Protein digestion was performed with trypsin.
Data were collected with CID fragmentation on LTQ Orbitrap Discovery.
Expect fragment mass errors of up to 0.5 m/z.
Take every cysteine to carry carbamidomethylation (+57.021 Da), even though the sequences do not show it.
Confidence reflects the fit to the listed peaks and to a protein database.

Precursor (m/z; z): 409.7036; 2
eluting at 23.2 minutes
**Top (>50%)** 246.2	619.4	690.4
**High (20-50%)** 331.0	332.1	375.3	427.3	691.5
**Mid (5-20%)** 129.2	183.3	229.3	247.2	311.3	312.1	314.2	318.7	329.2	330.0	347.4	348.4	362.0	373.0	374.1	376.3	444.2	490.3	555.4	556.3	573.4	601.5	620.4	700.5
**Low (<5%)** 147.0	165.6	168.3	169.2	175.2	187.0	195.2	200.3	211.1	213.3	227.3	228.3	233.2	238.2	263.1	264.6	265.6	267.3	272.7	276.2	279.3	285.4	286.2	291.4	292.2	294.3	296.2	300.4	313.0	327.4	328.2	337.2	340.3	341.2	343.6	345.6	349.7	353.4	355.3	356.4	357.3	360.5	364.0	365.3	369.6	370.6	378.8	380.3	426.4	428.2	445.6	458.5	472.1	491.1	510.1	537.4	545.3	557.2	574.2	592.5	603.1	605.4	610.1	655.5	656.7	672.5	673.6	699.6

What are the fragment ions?
- 175.2: y1+
- 183.3: b2-NH3+
- 200.3: b2+
- 246.2: y2+
- 311.3: b3-H2O+
- 329.2: b3+
- 375.3: y3+
- 376.3: y3+ M+1
- 427.3: b4-NH3+
- 428.2: b4-NH3+ M+1
- 444.2: b4+
- 490.3: y4+
- 573.4: b5+
- 619.4: y5+
- 620.4: y5+ M+1
- 690.4: y6+
- 691.5: y6+ M+1

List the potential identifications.
KAEDEAR
Estimated confidence: 99%

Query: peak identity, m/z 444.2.
The peak at m/z 444.2 is assigned to b4+, which represents the first 4 residues (KAED), charge 1+.